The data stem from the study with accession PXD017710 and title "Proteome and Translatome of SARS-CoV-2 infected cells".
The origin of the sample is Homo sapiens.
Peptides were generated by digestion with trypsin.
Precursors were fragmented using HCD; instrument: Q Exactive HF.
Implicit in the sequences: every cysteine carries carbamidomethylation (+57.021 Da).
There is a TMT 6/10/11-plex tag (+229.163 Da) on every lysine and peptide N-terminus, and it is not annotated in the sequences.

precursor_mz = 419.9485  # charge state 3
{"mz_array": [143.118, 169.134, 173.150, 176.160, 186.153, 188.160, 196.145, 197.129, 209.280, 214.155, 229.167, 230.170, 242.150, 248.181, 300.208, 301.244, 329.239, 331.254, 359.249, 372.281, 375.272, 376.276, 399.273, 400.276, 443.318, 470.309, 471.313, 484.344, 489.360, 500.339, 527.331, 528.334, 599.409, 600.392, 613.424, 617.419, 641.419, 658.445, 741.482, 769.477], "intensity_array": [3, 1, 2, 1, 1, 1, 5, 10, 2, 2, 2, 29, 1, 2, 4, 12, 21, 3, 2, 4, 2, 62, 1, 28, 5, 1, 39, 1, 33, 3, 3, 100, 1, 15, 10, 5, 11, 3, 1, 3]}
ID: VAAGLQIK (99%)
Modifications: only the fixed ones; Calculated monoisotopic mass: 1256.8222 Da; Explained intensity: 89%; Cleavages seen: 7 of 7; Protein match: Importin subunit beta-1 (KPNB1, Q14974); Organism: Homo sapiens; Measured neutral mass: 1256.824 Da
Explained peaks: 376.276 -> y1, 489.360 -> y2, 617.419 -> y3, 329.239 -> b1, 400.276 -> b2, 471.313 -> b3, 528.334 -> b4, 641.419 -> b5, 769.477 -> b6, 359.249 -> y1-NH3, 599.409 -> y3-H2O, 600.392 -> y3-NH3, 301.244 -> a1, 372.281 -> a2, 443.318 -> a3, 500.339 -> a4, 613.424 -> a5, 741.482 -> a6, 214.155 -> internal LQ-CO, 242.150 -> internal LQ, 230.170 -> intact tag